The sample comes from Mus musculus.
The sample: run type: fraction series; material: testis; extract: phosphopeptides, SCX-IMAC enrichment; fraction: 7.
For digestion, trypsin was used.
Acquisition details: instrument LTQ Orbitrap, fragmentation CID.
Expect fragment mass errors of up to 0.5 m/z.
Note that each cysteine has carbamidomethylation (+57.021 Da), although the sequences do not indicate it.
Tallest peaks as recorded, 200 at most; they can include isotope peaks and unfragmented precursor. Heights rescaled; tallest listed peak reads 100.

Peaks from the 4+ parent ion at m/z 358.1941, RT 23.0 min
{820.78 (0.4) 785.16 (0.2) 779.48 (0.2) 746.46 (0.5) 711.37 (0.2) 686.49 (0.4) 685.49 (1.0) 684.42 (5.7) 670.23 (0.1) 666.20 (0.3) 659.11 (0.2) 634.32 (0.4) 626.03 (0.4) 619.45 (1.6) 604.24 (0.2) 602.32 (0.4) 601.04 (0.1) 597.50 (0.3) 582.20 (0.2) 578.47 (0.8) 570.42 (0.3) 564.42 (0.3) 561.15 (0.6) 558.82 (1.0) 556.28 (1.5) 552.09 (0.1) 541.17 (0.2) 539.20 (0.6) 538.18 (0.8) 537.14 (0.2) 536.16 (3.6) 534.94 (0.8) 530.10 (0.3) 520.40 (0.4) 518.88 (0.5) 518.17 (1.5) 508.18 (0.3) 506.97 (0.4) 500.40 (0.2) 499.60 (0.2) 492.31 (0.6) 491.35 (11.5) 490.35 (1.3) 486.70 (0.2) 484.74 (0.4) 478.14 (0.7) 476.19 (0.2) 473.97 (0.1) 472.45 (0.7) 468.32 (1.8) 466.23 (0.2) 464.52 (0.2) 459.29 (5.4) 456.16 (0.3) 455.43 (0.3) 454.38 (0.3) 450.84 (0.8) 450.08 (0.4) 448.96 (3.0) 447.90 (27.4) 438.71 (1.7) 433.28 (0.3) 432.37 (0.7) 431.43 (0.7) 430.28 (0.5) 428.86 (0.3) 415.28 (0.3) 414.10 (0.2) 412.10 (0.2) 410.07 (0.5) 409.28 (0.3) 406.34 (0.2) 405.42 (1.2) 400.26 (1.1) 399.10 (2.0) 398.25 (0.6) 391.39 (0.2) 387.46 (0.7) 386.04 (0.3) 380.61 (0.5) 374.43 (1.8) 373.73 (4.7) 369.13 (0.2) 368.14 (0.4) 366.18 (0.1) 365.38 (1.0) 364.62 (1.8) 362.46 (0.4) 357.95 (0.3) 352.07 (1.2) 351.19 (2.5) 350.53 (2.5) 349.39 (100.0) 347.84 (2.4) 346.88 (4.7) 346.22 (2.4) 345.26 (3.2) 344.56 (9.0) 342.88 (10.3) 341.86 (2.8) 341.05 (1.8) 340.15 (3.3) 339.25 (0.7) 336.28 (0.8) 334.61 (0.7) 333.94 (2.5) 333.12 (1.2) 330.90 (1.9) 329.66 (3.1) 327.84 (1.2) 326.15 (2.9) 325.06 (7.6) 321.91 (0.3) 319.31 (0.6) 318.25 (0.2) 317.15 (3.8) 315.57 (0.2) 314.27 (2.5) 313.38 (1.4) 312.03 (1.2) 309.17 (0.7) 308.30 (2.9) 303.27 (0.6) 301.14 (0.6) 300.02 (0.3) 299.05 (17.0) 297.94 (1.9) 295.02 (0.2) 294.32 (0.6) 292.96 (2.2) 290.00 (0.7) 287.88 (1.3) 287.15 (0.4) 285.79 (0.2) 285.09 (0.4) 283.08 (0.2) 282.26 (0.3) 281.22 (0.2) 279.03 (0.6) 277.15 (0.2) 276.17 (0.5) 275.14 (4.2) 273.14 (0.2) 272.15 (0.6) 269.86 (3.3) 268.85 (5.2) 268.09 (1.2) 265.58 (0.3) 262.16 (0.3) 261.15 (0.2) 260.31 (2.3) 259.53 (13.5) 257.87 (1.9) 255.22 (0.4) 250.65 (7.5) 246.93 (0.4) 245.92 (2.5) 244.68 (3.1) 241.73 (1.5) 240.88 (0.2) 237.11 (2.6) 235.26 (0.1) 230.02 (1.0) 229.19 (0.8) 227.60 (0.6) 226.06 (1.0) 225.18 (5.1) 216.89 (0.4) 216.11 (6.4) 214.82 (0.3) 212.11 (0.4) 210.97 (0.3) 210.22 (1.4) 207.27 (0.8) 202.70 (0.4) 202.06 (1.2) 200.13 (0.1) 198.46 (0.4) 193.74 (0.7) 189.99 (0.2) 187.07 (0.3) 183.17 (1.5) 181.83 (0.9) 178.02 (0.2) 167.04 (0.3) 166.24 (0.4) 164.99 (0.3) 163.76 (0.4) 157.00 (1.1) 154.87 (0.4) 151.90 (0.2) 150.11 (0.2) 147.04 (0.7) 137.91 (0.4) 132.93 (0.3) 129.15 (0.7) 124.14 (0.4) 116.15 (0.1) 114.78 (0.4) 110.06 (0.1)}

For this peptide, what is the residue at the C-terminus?
Lysine, symbol K.

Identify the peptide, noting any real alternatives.
HHSSSPLPGAKPSK, 0.99

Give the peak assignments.
447.90 y9++ | 299.05 y9+++ | 259.53 b5-H2O++ | 491.35 y10++ | 342.88 y7++ | 216.11 y2-H2O+ | 684.42 y7+ | 459.29 y4+ | 225.18 b4++ | 373.73 b7++ | 275.14 b2+ | 317.15 b6++ | 536.16 b5+ | 685.49 y7+ isotope | 537.14 b5+ isotope

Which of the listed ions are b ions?
b2, b4, b5, b6 and b7.

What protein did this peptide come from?
KAT8 regulatory NSL complex subunit 3 (Kansl3, A2RSY1), residues 629 to 642.

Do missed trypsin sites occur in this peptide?
Count: 0.

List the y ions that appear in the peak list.
y4, y7, y9 and y10.